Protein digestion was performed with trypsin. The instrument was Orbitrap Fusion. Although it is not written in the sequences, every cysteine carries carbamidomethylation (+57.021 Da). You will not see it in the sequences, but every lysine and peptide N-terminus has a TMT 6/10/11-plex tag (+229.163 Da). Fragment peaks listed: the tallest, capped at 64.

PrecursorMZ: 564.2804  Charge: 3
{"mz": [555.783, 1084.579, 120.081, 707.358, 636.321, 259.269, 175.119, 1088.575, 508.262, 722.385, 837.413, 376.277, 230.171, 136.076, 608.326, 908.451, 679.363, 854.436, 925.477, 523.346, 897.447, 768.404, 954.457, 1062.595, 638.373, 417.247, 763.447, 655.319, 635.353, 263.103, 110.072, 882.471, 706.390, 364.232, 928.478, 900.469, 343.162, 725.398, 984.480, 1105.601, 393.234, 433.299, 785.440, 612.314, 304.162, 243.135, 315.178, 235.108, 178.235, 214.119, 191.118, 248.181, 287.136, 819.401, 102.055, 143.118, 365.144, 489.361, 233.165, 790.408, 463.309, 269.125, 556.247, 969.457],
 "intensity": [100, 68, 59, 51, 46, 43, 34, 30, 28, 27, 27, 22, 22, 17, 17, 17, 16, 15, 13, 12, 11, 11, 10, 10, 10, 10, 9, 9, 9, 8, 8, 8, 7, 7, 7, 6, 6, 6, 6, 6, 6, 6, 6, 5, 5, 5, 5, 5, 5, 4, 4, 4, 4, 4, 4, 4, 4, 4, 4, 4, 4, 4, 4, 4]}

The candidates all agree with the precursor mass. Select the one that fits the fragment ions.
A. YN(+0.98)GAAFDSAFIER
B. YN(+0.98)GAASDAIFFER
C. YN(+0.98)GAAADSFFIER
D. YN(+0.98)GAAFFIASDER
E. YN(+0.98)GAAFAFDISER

YN(+0.98)GAAFDSAFIER (A). Matched b and y ions: 12 for A, 8 for B, 8 for C, 9 for D and 10 for E.

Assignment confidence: firm, 99%
Assignments: imm(F) = 120.081, b5 = 707.358, b4 = 636.321, y1 = 175.119, b2 = 508.262, y6 = 722.385, y7 = 837.413, cleaved tag = 230.171, imm(Y) = 136.076, a4 = 608.326, a5 = 679.363, y3 = 417.247, y5 = 635.353, y8 = 984.480, b1 = 393.234, y2 = 304.162, y2-NH3 = 287.136, y7-H2O = 819.401, imm(E) = 102.055, b7 = 969.457